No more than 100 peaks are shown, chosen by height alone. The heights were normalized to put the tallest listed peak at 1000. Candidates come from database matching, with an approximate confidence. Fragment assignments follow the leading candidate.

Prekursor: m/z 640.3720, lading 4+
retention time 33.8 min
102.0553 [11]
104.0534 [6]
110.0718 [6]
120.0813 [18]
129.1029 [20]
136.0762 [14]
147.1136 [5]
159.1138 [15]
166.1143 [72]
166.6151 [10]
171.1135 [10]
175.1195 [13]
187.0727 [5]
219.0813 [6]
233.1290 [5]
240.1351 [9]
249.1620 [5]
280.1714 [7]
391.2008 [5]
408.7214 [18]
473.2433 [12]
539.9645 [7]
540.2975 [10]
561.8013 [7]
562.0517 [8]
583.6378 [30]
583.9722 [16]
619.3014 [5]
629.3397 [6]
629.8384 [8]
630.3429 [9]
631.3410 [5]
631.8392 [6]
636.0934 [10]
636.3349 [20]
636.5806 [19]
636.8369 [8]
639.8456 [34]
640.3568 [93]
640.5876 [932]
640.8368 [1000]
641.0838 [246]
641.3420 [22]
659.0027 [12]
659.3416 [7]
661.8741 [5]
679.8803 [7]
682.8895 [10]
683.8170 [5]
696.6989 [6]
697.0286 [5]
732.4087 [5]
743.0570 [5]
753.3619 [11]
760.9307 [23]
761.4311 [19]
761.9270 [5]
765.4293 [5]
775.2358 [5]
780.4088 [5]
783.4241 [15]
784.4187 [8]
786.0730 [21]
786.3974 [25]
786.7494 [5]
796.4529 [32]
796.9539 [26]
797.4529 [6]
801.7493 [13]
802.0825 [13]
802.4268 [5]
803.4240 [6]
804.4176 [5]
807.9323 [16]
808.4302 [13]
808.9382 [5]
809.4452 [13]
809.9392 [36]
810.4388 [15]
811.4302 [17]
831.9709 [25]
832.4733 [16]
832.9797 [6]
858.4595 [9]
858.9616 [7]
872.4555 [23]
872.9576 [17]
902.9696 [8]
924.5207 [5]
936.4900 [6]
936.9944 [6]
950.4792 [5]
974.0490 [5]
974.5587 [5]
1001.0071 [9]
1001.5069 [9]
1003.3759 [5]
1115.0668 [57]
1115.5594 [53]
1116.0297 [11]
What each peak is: 147.11: y1 | 682.89: y12^2 | 732.41: y13^2 | 760.93: y14^2 | 796.45: y15^2 | 831.97: y16^2 | 974.05: y19^2 | 783.42: b8 | 129.10: y1-H2O | 240.14: b2-H2O | 765.43: b8-H2O | 102.06: a1 | 110.07: imm H | 761.43: y14^2+i | 761.93: y14^2+2i | 796.95: y15^2+i | 797.45: y15^2+2i | 832.47: y16^2+i | 832.98: y16^2+2i | 974.56: y19^2+i
Likeliest peptide: EKLAAVGNLAAGVAHEIRNPLSSIK
How sure: fairly confident, 90%
Other candidates: -
Calculated monoisotopic mass: 2557.4340 Da
Bond coverage: 8 of 24
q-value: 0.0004

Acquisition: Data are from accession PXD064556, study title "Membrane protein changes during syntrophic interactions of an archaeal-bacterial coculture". The study covers Nitratidesulfovibrio vulgaris str. Hildenborough and Methanococcus maripaludis S2. Sample details: material: whole cells; medium: CCMA medium, anaerobic, 37 °C; time: stationary phase. The sample was digested using trypsin. Instrument = Orbitrap Exploris 480; fragmentation = HCD.